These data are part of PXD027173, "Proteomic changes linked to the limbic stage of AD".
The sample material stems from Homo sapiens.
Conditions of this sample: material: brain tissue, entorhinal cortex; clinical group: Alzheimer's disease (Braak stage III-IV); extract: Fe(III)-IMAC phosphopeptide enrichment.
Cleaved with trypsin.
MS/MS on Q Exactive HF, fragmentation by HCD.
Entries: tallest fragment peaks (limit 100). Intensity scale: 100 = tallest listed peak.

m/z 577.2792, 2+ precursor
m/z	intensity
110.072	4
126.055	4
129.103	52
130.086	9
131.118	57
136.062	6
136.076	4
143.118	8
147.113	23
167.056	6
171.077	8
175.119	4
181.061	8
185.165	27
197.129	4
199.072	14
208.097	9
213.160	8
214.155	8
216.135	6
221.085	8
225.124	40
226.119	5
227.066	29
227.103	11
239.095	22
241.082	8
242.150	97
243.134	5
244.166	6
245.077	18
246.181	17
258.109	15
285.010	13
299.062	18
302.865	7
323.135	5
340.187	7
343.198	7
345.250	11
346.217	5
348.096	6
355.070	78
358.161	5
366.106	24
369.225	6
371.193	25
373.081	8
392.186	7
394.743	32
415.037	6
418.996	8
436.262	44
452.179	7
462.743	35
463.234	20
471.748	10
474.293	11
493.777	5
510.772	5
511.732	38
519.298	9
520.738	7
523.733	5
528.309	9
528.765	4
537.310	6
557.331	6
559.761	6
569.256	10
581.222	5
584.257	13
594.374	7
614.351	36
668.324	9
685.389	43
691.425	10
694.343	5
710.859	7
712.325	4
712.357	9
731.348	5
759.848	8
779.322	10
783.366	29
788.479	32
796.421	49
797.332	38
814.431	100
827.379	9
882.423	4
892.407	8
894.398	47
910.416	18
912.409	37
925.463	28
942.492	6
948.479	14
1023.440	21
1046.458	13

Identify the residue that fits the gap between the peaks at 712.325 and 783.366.
The two peaks differ by 71.041; this matches alanine (A), residue mass 71.037.

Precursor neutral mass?
That works out to 1152.544 Da: (m/z − 1.00728) × 2.

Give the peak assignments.
y1 (147.113), y2 (246.181), y3 (345.250), y4 (474.293), y6 (712.325), y7 (783.366), y7++ (392.186), y8 (912.409), y9++ (520.738), b2 (242.150), b3 (371.193), y1-H2O (129.103), y1-NH3 (130.086), y5-H3PO4 (557.331), y6-H3PO4 (614.351), y7-H3PO4 (685.389), y8-H3PO4 (814.431), y8-H2O (894.398), y9-H3PO4 (942.492), y9-NH3 (1023.440), y9-H3PO4++ (471.748), y9-H2O++ (511.732), b2-NH3 (225.124), a2 (214.155), a3 (343.198), internal EAG (258.109)

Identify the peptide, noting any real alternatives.
IQEAGT[+79.9663]EVVK, probability 99%

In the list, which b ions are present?
b2 and b3.